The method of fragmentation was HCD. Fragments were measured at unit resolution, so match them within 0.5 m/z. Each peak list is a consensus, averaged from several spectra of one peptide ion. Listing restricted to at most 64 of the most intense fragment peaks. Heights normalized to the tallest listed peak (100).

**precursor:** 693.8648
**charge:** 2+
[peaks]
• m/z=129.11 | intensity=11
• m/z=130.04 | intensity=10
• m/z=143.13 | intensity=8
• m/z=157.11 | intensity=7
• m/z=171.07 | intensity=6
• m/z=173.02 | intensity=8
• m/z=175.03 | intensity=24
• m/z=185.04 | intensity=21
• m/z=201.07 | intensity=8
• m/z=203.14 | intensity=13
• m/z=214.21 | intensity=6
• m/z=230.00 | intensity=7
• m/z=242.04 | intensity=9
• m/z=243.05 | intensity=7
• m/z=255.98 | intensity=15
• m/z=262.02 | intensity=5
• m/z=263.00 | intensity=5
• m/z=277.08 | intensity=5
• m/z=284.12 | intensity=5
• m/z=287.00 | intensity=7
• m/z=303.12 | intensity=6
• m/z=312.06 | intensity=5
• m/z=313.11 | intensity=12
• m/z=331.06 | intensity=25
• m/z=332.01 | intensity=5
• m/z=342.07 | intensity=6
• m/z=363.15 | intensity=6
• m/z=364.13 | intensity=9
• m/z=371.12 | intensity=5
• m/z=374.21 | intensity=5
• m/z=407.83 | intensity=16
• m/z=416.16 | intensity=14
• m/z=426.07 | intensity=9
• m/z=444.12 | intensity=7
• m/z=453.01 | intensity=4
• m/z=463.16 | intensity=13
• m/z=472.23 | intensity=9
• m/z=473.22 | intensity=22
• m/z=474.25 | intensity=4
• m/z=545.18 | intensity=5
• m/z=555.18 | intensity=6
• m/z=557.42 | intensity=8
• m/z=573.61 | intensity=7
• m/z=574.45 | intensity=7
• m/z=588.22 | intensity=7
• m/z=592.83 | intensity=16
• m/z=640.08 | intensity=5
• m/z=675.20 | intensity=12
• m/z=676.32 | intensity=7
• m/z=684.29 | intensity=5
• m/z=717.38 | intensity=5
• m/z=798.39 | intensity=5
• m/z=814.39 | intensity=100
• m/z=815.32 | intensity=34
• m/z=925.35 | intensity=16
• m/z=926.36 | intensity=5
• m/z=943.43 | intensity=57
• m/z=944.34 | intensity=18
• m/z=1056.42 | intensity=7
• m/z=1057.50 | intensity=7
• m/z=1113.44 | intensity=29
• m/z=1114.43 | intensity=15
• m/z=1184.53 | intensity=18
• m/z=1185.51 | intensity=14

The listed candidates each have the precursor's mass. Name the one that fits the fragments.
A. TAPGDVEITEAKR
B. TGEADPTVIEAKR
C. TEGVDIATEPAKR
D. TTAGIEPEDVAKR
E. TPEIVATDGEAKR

Answer: D

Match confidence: 99%
Annotated peaks: 814.39 -> y7, 943.43 -> y8, 815.32 -> y7 isotope, 1113.44 -> y10, 331.06 -> b4, 175.03 -> y1 or a2, 473.22 -> y4, 185.04 -> b2-H2O, 944.34 -> y8 isotope, 1184.53 -> y11, 592.83 -> y11++, 407.83 -> y7++, 925.35 -> y8-H2O, 255.98 -> b3-H2O, 1114.43 -> y10 isotope, 416.16 -> a5, 1185.51 -> y11 isotope, 463.16 -> y8-H2O++, 203.14 -> b2, 313.11 -> b4-H2O, 472.23 -> y8++, 426.07 -> b5-H2O, 557.42 -> y10++, 157.11 -> y1-H2O, 588.22 -> y5, 444.12 -> b5, 555.18 -> b6-H2O, 374.21 -> y3, 545.18 -> a6, 717.38 -> y6, 474.25 -> y4 isotope